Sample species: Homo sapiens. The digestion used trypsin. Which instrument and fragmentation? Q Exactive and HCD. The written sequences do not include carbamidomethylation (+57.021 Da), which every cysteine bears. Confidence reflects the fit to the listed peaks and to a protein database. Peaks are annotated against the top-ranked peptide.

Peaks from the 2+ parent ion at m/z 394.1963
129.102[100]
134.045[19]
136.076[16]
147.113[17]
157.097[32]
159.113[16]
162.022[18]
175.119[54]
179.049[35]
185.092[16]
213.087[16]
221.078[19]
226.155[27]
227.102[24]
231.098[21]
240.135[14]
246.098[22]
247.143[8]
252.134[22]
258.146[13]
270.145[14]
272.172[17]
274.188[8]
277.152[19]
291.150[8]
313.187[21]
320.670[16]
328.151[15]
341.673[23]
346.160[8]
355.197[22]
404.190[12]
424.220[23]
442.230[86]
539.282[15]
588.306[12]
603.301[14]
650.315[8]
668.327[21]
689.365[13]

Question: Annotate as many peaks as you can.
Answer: 157.097 (a2), 185.092 (b2), 231.098 (y2-H2O), 270.145 (b5++), 313.187 (b3), 328.151 (y3-H2O), 341.673 (y6-H2O++), 346.160 (y3), 355.197 (int. PKE), 424.220 (b4-H2O), 442.230 (b4), 539.282 (b5), 603.301 (y5), 650.315 (b6-H2O), 668.327 (b6)

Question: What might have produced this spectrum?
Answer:
- SPKEPET | fairly confident, 95%

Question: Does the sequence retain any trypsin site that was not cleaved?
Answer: 1 skipped, after K3.

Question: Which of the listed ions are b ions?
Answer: b2, b3, b4, b5 and b6.

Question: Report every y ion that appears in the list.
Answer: y3 and y5.

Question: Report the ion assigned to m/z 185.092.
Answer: m/z 185.092 is b2: the first 2 residues (SP), charge 1+.